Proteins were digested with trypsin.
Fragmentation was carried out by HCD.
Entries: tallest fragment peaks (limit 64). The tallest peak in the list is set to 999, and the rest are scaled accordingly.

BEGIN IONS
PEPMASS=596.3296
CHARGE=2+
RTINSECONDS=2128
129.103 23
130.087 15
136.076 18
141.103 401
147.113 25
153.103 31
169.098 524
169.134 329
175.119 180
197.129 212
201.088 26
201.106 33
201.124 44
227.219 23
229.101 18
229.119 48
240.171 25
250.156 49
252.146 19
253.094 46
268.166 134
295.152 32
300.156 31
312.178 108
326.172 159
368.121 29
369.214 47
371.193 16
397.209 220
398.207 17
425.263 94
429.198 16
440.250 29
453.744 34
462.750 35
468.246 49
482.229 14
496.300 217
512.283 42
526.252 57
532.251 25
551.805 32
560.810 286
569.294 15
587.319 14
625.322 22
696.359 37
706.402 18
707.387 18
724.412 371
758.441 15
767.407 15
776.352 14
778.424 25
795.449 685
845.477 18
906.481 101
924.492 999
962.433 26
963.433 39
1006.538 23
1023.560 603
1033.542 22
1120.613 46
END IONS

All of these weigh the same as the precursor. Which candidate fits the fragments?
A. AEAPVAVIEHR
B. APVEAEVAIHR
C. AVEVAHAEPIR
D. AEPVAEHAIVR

B, i.e. APVEAEVAIHR. b and y ions matched in the spectrum: 7 for A, 17 for B, 4 for C and 8 for D.

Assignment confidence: confident
Matched peaks: {"y8": 924.492, "y7": 795.449, "y9": 1023.560, "b2": 169.098, "a2": 141.103, "y6": 724.412, "int PV-CO": 169.134, "y10++": 560.810, "b4": 397.209, "y4": 496.300, "int PV": 197.129, "y1": 175.119, "int PVE": 326.172, "b3": 268.166, "y2": 312.178, "y8-H2O": 906.481, "y3": 425.263, "int PVEAE": 526.252, "b5": 468.246, "b3-H2O": 250.156, "int VE": 229.119, "a4": 369.214, "y10": 1120.613, "int VE-CO": 201.124, "y9++": 512.283, "b7": 696.359, "y8++": 462.750, "y8-H2O++": 453.744, "y10-H2O++": 551.805, "y2-NH3": 295.152, "int VEA": 300.156, "a5": 440.250, "int EA": 201.088, "y7-NH3": 778.424, "a3": 240.171, "y9-NH3": 1006.538, "int PVEAEV": 625.322, "y6-H2O": 706.402, "y6-NH3": 707.387, "int VEAE": 429.198, "int AEVA": 371.193, "prec-H2O++": 587.319}